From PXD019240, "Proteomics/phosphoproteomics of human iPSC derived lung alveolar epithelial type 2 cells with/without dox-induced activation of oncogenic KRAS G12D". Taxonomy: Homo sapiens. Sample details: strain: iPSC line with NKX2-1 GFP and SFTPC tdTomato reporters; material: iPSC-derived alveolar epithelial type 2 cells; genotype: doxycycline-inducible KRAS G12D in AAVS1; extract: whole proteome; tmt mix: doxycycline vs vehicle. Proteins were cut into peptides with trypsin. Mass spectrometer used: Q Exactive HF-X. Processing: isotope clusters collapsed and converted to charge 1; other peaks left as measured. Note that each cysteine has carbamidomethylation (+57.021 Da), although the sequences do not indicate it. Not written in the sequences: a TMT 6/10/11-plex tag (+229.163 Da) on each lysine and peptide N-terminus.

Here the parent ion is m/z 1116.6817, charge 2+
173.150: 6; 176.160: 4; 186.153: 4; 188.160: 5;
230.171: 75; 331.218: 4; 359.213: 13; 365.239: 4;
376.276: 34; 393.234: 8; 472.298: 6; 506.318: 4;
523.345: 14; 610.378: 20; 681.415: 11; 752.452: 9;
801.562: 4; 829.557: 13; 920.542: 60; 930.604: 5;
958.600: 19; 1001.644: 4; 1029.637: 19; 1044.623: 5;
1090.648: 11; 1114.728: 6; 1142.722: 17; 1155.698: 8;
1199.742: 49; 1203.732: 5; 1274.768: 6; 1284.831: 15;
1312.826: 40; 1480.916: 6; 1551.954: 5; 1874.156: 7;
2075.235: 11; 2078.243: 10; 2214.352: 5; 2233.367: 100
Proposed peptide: ELKEALGIPAAASFK [99%]
Precursor mass error: -0.4 ppm; Matched intensity: 74%; Backbone bonds with an ion: 13 of 14; From protein: Bifunctional purine biosynthesis protein ATIC (ATIC, P31939); Organism: Homo sapiens; Precursor neutral mass: 2231.349 Da; Order not shown by the fragments: P9-A10
Ions assigned: whole tag at 230.17; y7 at 920.54; b7 at 1199.74; b8 at 1312.83; y1 at 376.28; y3 at 610.38; b4 at 958.60; b5 at 1029.64; b6 at 1142.72; a8 at 1284.83; y2 at 523.35; b1 at 359.21; b3 at 829.56; y4 at 681.42; y9 at 1090.65; y5 at 752.45; y14 at 1874.16; b10 at 1480.92; a6 at 1114.73; b2 at 472.30; y11 at 1274.77; a4 at 930.60; y10 at 1203.73; b11 at 1551.95; a5 at 1001.64; a3 at 801.56; y2-17 at 506.32; a1 at 331.22